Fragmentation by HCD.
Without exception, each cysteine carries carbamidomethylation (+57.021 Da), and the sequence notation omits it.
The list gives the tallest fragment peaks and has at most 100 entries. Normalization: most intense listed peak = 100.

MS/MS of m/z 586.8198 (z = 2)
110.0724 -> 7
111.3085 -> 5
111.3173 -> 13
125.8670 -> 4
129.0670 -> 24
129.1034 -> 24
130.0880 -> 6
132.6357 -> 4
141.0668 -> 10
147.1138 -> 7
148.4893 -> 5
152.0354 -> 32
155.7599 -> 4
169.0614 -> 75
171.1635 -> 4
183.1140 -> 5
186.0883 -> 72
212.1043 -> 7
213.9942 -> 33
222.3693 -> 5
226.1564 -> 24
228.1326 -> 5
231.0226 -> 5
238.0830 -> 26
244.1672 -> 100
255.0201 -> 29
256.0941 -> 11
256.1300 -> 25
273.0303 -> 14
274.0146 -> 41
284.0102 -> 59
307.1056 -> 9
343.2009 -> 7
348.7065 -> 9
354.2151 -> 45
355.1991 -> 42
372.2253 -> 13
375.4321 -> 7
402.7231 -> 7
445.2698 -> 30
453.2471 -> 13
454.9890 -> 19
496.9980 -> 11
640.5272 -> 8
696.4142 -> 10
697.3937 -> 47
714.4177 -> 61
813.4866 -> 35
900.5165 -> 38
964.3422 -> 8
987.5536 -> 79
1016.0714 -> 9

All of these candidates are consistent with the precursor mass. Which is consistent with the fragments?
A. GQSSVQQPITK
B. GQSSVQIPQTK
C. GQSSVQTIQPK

C, namely GQSSVQTIQPK. b and y ions matched: 6 for A, 6 for B and 8 for C.

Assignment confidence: confident
Marked peaks: {"y1-H2O+": 129.10, "y1-NH3+": 130.09, "y1+": 147.11, "b2-NH3+": 169.06, "b2+": 186.09, "y2-H2O+": 226.16, "y2+": 244.17, "b3-NH3+": 256.09, "int. QTI": 343.20, "y6-H2O++": 348.71, "y3-H2O+": 354.22, "y3-NH3+": 355.20, "y3+": 372.23, "y6-H2O+": 696.41, "y6-NH3+": 697.39, "y6+": 714.42, "y7+": 813.49, "y8+": 900.52, "y9+": 987.55}